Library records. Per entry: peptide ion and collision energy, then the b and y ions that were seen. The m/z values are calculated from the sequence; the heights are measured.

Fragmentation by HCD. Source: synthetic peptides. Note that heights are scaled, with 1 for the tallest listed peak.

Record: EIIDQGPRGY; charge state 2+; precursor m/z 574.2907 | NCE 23
549.278:1.00(y5) 792.363:0.93(y7) 905.448:0.76(y8)
453.227:0.59(y8++) 243.134:0.54(b2) 677.337:0.37(y6)
492.257:0.28(y4) 356.218:0.10(b3) 396.685:0.09(y7++)
339.172:0.08(y6++) 239.103:0.07(y2) 471.245:0.07(b4)
599.304:0.06(b5) 182.081:0.04(y1) 509.769:0.04(y9++)
656.325:0.03(b6) 395.204:0.02(y3) 909.479:0.02(b8)
483.754:0.01(b9++)

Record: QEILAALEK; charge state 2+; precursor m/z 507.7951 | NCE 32
531.314:1.00(y5) 644.398:0.70(y6) 460.277:0.44(y4)
757.482:0.36(y7) 276.155:0.32(y2) 147.113:0.31(y1)
389.239:0.25(y3) 258.108:0.23(b2) 371.193:0.07(b3)
886.524:0.05(y8) 322.703:0.04(y6++) 379.245:0.02(y7++)

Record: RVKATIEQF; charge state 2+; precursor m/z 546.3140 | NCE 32
798.483:1.00(b7) 669.441:0.47(b6) 463.775:0.32(b8++)
166.086:0.28(y1) 294.145:0.17(y2) 556.357:0.17(b5)
926.542:0.15(b8) 399.745:0.13(b7++) 384.272:0.08(b3)
455.309:0.06(b4) 256.177:0.05(b2) 335.224:0.05(b6++)
423.187:0.03(y3) 278.682:0.02(b5++)

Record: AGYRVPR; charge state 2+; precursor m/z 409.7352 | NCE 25
371.240:1.00(y3) 547.299:0.99(b5) 272.172:0.95(y2)
175.119:0.87(y1) 448.230:0.70(b4) 644.352:0.44(b6)
374.217:0.38(y6++) 129.066:0.34(b2) 345.706:0.22(y5++)
264.174:0.10(y4++) 292.129:0.07(b3) 322.679:0.07(b6++)

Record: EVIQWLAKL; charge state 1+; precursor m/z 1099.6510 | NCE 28
656.340:1.00(b5) 769.424:0.67(b6) 470.261:0.52(b4)
840.461:0.50(b7) 630.397:0.37(y5) 444.318:0.23(y4)
758.456:0.23(y6) 342.202:0.16(b3) 871.540:0.16(y7)
229.118:0.12(b2) 331.234:0.11(y3) 260.197:0.09(y2)
968.556:0.08(b8) 970.608:0.04(y8)

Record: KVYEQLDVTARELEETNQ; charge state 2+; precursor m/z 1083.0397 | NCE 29
1010.005:1.00(b17++) 902.460:0.61(b15++) 952.984:0.60(b16++)
1190.565:0.45(y10) 876.446:0.43(b7) 261.119:0.40(y2)
837.938:0.37(b14++) 147.076:0.36(y1) 1018.992:0.34(y17++)
1404.660:0.34(y12) 761.419:0.31(b6) 1289.633:0.31(y11)
975.515:0.28(b8) 1018.480:0.24(y8) 391.234:0.22(b3)
1089.517:0.22(y9) 520.277:0.21(b4) 362.167:0.19(y3)
228.171:0.16(b2) 648.335:0.15(b5) 1517.744:0.15(y13)
491.210:0.10(y4) 620.252:0.10(y5) 1076.562:0.09(b9)
716.875:0.06(b12++) 773.417:0.06(b13++) 969.458:0.06(y16++)
1147.599:0.06(b10) 887.926:0.04(y15++)

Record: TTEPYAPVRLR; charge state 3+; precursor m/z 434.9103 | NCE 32
486.293:1.00(y8++) 437.767:0.16(y7++) 550.814:0.16(y9++)
203.103:0.12(b2) 356.235:0.12(y6++) 320.716:0.10(y5++)
640.425:0.06(y5) 601.338:0.05(y10++) 175.119:0.03(y1)
711.462:0.03(y6) 874.526:0.02(y7) 288.203:0.01(y2)

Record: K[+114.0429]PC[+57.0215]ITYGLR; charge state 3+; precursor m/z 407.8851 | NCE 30
508.288:1.00(y4) 345.224:0.70(y3) 609.336:0.57(y5)
500.229:0.49(b3) 175.119:0.29(y1) 613.313:0.22(b4)
340.198:0.20(b2) 357.684:0.09(b5++) 714.360:0.08(b5)
250.618:0.07(b3++) 288.203:0.07(y2) 722.420:0.07(y6)
882.450:0.06(y7) 254.648:0.04(y4++) 490.255:0.04(y8++)
305.171:0.02(y5++)

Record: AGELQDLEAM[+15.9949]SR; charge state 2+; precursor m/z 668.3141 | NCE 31
837.377:1.00(y7) 258.108:0.96(b3) 965.436:0.70(y8)
609.266:0.56(y5) 480.223:0.42(y4) 722.350:0.40(y6)
371.193:0.30(b4) 129.066:0.25(b2) 1078.520:0.15(y9)
262.151:0.13(y2) 409.186:0.11(y3) 499.251:0.08(b5)
483.221:0.07(y8++) 614.278:0.07(b6) 175.119:0.06(y1)
539.763:0.06(y9++) 727.362:0.03(b7) 856.405:0.03(b8)

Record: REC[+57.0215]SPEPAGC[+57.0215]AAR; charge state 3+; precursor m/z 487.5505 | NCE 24
351.671:1.00(y7++) 702.335:0.65(y7) 759.309:0.65(b6)
533.214:0.42(b4) 534.245:0.21(y5) 605.282:0.15(y6)
380.158:0.07(b6++) 315.637:0.06(b5++) 428.685:0.05(b7++)
477.224:0.04(y4) 267.110:0.03(b4++) 317.193:0.03(y3)
446.182:0.03(b3) 464.203:0.03(b8++) 267.626:0.02(y5++)
464.719:0.02(y9++) 831.378:0.02(y8) 175.119:0.01(y1)
492.714:0.01(b9++)

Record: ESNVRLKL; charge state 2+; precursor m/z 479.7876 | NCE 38
742.493:1.00(y6) 829.525:0.67(y7) 529.382:0.59(y4)
628.450:0.54(y5) 132.102:0.46(y1) 827.473:0.40(b7)
586.294:0.38(b5) 260.197:0.29(y2) 699.378:0.27(b6)
414.240:0.22(b7++) 415.266:0.16(y7++) 217.082:0.13(b2)
331.125:0.11(b3) 371.750:0.05(y6++) 373.281:0.05(y3)
430.193:0.03(b4) 314.729:0.02(y5++)